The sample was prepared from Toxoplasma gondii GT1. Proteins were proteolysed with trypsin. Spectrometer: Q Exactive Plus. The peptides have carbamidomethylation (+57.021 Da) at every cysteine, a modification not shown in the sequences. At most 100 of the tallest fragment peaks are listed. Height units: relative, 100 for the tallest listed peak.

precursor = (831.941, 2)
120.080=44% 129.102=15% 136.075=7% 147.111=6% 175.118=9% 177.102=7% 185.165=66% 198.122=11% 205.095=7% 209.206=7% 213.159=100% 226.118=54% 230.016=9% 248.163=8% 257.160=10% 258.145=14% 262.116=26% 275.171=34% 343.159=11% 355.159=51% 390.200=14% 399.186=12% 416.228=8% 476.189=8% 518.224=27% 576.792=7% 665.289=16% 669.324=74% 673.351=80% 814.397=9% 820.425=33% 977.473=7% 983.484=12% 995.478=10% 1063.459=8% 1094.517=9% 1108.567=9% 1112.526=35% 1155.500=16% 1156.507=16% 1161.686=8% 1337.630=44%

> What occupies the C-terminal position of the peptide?
Lysine, i.e. K.

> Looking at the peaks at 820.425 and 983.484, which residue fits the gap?
The gap is 163.059, which matches tyrosine (Y), residue mass 163.063.

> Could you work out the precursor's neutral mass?
First m/z − 1.00728, then × 2: 1661.867 Da.

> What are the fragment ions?
y1 +K = 147.111, y2 +Q = 275.171, y3 +D = 390.200, y6 +PSV = 673.351, y7 +F = 820.425, y8 +Y = 983.484, y9 +E = 1112.526, y11 +PQ = 1337.630, y11^2 = 669.324, b2 +LV = 213.159, y1-H2O = 129.102, y2-H2O = 257.160, y2-NH3 = 258.145, y9-H2O = 1094.517, a2 = 185.165, internal PQ-CO = 198.122, internal PQ = 226.118, internal VDQ = 343.159, internal PQE = 355.159, internal PSVD = 399.186, internal PQEY = 518.224, internal PQEYF = 665.289, immonium F = 120.080, immonium Y = 136.075

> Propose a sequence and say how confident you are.
LVIPQEYFPSVDQK, probability 0.99

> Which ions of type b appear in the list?
b2.

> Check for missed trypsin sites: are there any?
Zero missed sites.